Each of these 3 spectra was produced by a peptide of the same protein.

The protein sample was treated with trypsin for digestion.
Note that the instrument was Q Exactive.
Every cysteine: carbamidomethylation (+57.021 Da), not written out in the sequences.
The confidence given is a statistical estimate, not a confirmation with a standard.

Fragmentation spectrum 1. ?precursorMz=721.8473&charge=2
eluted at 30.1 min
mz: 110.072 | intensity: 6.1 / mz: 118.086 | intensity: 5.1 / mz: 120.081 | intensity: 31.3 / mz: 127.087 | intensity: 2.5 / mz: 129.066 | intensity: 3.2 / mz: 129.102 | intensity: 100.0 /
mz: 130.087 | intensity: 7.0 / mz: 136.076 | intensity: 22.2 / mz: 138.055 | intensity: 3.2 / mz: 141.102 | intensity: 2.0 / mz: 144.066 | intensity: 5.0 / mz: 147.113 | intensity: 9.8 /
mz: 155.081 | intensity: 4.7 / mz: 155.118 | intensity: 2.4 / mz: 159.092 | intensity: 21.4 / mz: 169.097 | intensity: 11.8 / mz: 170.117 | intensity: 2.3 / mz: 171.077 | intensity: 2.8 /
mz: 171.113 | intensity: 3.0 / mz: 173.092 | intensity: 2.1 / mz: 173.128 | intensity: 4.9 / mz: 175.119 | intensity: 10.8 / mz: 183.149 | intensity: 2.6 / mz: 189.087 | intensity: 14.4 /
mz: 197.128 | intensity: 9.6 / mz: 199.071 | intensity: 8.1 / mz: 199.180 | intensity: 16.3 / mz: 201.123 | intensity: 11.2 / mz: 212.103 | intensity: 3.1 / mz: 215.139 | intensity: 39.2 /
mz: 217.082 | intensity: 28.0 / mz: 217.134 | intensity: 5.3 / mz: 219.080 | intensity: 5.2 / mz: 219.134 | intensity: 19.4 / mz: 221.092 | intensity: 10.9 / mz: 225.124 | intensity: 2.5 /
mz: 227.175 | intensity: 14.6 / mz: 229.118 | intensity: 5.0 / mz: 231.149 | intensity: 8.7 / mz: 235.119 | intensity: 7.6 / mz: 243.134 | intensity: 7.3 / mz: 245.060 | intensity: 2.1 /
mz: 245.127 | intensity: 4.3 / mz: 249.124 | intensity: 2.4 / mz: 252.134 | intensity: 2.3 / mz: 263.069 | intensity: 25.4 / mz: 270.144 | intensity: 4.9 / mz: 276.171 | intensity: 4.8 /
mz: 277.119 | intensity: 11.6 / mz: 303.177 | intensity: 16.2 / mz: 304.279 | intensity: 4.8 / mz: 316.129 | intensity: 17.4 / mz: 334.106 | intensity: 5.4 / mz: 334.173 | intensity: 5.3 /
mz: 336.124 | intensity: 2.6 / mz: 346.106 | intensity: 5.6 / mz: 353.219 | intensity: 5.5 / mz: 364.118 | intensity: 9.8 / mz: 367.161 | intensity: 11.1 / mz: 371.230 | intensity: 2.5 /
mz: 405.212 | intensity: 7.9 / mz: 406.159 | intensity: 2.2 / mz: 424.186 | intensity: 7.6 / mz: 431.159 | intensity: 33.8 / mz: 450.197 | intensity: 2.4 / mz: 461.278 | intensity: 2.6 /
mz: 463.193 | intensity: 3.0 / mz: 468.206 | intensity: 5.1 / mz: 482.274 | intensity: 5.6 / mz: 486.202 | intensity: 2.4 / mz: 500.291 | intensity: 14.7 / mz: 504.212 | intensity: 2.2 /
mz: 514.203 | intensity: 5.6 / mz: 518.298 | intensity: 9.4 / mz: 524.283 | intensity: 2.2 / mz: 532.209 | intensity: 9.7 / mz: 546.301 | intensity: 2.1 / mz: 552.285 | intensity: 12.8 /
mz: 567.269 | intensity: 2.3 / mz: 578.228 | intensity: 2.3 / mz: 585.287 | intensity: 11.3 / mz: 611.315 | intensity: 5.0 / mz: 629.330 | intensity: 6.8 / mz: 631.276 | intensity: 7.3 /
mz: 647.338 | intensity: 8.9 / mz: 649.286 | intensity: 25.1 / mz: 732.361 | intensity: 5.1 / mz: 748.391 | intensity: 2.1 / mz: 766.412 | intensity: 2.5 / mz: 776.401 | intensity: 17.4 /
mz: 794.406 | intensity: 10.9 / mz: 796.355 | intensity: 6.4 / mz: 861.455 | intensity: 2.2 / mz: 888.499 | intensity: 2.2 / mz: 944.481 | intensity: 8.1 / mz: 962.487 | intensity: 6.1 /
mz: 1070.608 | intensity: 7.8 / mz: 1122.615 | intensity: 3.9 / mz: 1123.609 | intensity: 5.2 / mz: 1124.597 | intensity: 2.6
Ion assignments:
118.086 y1
219.134 y2
649.286 y6
796.355 y7
243.134 b2
371.230 b3
518.298 b4
647.338 b5
794.406 b6
201.123 y2-H2O
585.287 y6-CH4SO
631.276 y6-H2O
732.361 y7-CH4SO
225.124 b2-H2O
353.219 b3-H2O
500.291 b4-H2O
629.330 b5-H2O
776.401 b6-H2O
944.481 b8-H2O
215.139 a2
766.412 a6
334.106 AM[Oxidation]D internal
346.106 M[Oxidation]DT-H2O internal
364.118 M[Oxidation]DT internal
405.212 KFE internal
424.186 FEF internal
431.159 PAM[Oxidation]D internal
532.209 PAM[Oxidation]DT internal
552.285 KFEF internal
120.081 imm. F
Proposed sequence: EIKFEFPAM[Oxidation]DTV
How sure: very high

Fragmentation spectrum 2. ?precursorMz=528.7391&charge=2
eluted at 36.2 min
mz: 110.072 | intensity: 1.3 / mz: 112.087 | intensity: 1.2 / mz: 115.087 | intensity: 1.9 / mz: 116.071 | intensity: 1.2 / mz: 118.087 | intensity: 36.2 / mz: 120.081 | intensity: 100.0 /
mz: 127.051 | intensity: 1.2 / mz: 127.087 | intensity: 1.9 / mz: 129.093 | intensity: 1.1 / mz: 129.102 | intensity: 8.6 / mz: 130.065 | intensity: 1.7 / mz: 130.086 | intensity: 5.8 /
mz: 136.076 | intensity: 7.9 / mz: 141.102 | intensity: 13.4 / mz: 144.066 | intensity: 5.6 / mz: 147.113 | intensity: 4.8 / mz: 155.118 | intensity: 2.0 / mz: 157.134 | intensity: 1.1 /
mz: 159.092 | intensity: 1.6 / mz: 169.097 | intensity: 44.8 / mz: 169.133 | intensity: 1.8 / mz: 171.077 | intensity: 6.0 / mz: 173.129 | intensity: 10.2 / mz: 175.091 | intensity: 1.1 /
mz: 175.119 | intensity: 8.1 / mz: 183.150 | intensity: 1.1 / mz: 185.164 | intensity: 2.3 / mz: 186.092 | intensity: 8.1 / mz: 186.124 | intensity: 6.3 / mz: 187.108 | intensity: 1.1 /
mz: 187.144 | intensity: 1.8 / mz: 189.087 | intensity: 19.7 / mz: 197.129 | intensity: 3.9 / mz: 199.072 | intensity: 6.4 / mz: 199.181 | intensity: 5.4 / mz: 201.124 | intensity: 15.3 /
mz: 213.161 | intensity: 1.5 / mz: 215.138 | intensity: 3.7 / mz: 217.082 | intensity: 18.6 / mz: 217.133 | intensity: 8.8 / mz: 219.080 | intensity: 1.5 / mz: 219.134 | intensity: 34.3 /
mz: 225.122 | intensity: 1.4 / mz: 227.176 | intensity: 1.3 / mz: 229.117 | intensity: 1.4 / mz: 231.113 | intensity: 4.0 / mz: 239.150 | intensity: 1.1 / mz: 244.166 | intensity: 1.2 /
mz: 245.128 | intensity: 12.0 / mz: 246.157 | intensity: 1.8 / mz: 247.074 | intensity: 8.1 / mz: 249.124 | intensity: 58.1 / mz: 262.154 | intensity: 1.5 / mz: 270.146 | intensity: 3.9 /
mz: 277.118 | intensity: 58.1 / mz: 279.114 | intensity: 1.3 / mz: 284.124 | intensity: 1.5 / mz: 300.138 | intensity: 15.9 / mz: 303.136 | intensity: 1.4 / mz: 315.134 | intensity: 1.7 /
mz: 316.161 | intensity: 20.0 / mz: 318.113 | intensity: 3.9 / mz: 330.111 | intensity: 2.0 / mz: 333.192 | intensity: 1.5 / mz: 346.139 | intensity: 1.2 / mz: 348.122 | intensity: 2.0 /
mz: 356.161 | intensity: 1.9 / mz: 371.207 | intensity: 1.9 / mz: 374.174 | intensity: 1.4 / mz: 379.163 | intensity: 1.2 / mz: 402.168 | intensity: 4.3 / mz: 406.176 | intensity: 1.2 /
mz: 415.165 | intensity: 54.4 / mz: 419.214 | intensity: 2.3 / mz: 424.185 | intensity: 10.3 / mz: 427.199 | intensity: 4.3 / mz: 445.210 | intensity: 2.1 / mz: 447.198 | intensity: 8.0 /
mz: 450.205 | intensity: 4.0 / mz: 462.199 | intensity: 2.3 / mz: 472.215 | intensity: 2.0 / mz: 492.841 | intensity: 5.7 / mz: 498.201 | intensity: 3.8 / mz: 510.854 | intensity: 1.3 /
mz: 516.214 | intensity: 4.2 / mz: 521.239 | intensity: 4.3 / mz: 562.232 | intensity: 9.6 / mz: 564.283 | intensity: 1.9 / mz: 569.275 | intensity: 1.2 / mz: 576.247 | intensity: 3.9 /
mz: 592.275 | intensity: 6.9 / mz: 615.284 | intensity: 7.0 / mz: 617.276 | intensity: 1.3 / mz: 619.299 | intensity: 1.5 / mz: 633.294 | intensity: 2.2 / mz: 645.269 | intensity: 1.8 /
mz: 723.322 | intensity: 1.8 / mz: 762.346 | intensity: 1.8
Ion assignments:
118.087 y1
219.134 y2
633.294 y6
277.118 b2
424.185 b3
521.239 b4
592.275 b5
723.322 b6
201.124 y2-H2O
447.198 y4-H2O
615.284 y6-H2O
762.346 y7-H2O
406.176 b3-H2O
249.124 a2
564.283 a5
141.102 PA-CO internal
169.097 PA internal
189.087 DT-CO internal
199.072 DT-H2O internal
217.082 DT internal
217.133 FP-CO internal
219.080 MD-CO internal
245.128 FP internal
247.074 MD internal
300.138 PAM internal
318.113 AMD internal
330.111 MDT-H2O internal
348.122 MDT internal
356.161 EFP-H2O internal
374.174 EFP internal
415.165 PAMD internal
445.210 EFPA internal
516.214 PAMDT internal
120.081 imm. F
Proposed sequence: FEFPAMDTV
How sure: very high

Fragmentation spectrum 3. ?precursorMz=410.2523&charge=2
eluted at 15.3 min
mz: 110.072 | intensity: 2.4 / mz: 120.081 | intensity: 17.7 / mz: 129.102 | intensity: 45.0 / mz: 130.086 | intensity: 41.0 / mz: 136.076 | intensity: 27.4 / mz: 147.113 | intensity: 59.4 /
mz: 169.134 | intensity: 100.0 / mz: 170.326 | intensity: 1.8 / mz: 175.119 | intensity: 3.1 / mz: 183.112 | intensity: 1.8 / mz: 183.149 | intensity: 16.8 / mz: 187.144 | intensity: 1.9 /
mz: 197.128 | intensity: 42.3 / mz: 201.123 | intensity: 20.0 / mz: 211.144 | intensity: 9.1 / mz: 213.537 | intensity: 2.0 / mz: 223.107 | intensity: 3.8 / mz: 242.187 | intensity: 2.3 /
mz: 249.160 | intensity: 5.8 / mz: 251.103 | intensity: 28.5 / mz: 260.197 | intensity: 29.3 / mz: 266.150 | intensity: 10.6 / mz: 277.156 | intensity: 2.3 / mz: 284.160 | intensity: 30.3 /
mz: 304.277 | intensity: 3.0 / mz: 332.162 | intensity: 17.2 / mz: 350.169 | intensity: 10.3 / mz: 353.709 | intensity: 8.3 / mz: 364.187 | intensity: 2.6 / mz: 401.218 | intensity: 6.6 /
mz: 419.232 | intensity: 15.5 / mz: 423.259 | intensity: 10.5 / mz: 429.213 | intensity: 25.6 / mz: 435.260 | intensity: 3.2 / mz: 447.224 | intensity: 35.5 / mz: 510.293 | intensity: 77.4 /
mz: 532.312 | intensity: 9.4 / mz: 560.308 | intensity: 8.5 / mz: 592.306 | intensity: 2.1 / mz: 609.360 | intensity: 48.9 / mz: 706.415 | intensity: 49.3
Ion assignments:
147.113 y1
260.197 y2
423.259 y3
510.293 y4
609.360 y5
706.415 y6
353.709 y6 2+
211.144 b2
560.308 b5
129.102 y1-H2O
130.086 y1-NH3
242.187 y2-H2O
183.149 a2
532.312 a5
169.134 PV-CO internal
197.128 PV internal
223.107 SY-CO internal
249.160 YI-CO internal
251.103 SY internal
266.150 PVS-H2O internal
277.156 YI internal
284.160 PVS internal
332.162 VSY-H2O internal
350.169 VSY internal
364.187 SYI internal
447.224 PVSY internal
136.076 imm. Y
Proposed sequence: IPVSYIK
How sure: very high

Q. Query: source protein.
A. Ribulose bisphosphate carboxylase large chain (rbcL, A0A0G2QXK2).

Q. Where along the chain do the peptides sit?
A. IPVSYIK (140-146), EIKFEFPAMDTV (464-475), FEFPAMDTV (467-475).

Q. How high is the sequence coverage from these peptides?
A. 19 of its 475 residues (4%).